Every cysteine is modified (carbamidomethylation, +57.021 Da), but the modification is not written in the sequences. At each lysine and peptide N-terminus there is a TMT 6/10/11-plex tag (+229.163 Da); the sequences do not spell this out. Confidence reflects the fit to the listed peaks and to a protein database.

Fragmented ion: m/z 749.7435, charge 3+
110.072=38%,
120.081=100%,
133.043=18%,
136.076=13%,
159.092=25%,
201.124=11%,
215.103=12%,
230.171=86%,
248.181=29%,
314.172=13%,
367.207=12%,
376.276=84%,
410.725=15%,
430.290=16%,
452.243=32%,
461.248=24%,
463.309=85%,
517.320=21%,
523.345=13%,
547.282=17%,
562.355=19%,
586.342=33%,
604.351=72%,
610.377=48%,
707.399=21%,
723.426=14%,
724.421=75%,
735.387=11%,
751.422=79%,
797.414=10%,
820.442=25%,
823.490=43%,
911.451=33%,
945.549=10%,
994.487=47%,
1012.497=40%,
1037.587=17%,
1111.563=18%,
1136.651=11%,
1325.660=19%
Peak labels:
ion	m/z
imm(F)	120.081
imm(C(cam))	133.043
int IS	201.124
int VD	215.103
tag ion	230.171
int VVD	314.172
y1+	376.276
b2+	430.290
y2+	463.309
b3+	517.320
b4-H2O+	586.342
b4+	604.351
y3+	610.377
y4-NH3+	707.399
a5+	723.426
y4+	724.421
b5+	751.422
y5+	823.490
b6+	911.451
b7-H2O+	994.487
b7+	1012.497
y7+	1037.587
b8+	1111.563
y8+	1136.651
b10+	1325.660
Candidates:
  SISSFCTVVDVVNFSK [0.99]
Monoisotopic mass: 2246.2023 Da; Explained intensity: 78%; Bonds covered: 14 of 15; Protein match: Fibromodulin (FMOD, Q06828); Residues: 329-344; Organism: Homo sapiens; Observed mass: 2246.209 Da; Residues whose order the peaks leave open: S1-I2

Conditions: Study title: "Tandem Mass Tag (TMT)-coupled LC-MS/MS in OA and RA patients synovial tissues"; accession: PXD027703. Sampled organism(s): Homo sapiens. Sample conditions: run type: fraction series; material: synovial tissue; mixed groups: rheumatoid arthritis pools and osteoarthritis pools; extract: high pH reversed-phase peptide fraction. Digest: trypsin. Fragment spectra were generated by HCD and measured on Q Exactive.